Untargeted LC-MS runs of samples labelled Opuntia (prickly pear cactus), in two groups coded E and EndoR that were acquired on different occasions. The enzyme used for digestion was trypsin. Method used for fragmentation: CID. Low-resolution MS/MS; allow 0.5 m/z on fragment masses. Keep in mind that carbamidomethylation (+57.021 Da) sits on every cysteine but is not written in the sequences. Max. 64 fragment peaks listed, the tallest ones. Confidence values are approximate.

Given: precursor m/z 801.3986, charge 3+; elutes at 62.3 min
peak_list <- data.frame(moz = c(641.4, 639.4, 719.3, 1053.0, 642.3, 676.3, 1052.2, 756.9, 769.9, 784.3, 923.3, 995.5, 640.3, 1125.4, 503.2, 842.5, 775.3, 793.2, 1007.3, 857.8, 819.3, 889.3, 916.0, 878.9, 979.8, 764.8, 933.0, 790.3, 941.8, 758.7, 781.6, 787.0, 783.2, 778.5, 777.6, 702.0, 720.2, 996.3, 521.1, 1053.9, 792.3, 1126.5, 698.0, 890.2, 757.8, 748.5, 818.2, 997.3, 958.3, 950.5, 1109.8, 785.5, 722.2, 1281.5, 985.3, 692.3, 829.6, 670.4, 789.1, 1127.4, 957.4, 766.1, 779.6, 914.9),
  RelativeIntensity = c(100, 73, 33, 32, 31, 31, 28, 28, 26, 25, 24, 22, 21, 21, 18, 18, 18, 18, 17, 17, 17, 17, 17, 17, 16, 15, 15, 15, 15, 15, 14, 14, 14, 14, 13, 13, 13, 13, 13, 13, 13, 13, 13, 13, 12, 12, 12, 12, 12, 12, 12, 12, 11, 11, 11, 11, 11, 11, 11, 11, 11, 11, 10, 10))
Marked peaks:
| m/z | ion |
|---|---|
| 503.2 | y4 |
| 719.3 | y6 |
| 818.2 | y7 |
| 889.3 | y8 |
| 639.4 | y11++ |
| 995.5 | y17++ |
| 793.2 | b6 |
| 1125.4 | b9 |
| 676.3 | b11++ |
| 842.5 | b14++ |
| 950.5 | b16++ |
| 775.3 | b6-H2O |
| 1052.2 | y18++ or y9 |
| 720.2 | y6 M+1 |
| 1126.5 | b9 M+1 |
Best candidate: WLLENHGFQPQYAVSELNEK
P(correct): 50%
Next best: WLIENHGFQPQYAVSELNEK (prob. 50%)
Measured neutral mass: 2401.174 Da